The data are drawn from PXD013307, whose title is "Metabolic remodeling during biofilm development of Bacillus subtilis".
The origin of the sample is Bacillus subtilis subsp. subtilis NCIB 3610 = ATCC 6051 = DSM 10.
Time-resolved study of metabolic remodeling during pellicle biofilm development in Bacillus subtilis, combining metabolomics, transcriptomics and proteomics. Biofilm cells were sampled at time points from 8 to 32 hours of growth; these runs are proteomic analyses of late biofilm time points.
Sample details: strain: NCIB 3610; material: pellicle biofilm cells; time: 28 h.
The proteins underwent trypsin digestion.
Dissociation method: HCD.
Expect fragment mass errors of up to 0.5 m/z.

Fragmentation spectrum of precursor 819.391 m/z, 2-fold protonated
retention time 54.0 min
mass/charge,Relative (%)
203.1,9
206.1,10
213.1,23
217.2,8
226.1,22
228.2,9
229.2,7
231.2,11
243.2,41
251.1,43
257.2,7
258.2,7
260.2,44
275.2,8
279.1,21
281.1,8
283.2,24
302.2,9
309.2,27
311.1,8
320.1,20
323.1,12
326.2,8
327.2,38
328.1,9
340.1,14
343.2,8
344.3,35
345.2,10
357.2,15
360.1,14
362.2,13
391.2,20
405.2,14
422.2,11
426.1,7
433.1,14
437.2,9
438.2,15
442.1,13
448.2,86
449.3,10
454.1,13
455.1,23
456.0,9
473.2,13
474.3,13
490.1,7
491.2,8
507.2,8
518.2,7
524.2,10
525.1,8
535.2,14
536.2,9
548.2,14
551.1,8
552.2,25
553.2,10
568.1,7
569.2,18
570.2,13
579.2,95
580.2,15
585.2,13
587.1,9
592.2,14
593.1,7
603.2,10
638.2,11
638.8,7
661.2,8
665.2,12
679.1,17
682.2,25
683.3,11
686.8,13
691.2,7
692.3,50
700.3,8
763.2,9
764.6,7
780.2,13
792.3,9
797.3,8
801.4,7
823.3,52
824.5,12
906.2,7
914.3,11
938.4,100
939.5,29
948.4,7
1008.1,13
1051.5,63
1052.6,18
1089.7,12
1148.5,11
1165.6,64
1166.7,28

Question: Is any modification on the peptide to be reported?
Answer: No, there is none to report.

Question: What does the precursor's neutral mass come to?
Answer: The value is 1636.767 Da, the product of (m/z − 1.00728) and 2.

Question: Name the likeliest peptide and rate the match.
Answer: ETNQNLDMIMGMIK - very high

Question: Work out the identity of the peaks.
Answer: a2 = 203.1; b2-18 = 213.1; b2 = 231.2; y2 = 260.2; b3-18 = 327.2; y3 = 391.2; y4 = 448.2; y4 M+1 = 449.3; b4-18 = 455.1; b4-18 M+1 = 456.0; b4 = 473.2; b5-18 = 569.2; y5 = 579.2; y5 M+1 = 580.2; b5 = 587.1; b6-18 = 682.2; y6 = 692.3; b6 = 700.3; b7-18 = 797.3; y7 = 823.3; y8 = 938.4; y8 M+1 = 939.5; y9 = 1051.5; y9 M+1 = 1052.6; y10-17 = 1148.5; y10 = 1165.6; y10 M+1 = 1166.7

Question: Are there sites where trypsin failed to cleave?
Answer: Missed cleavages: none.

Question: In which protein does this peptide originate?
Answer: Xylose isomerase (xylA, P0CI80), residues 120 to 133.

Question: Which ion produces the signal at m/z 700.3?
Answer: m/z 700.3: b6, the first 6 residues (ETNQNL), charge 1+.

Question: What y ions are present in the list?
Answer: y2, y3, y4, y5, y6, y7, y8, y9 and y10.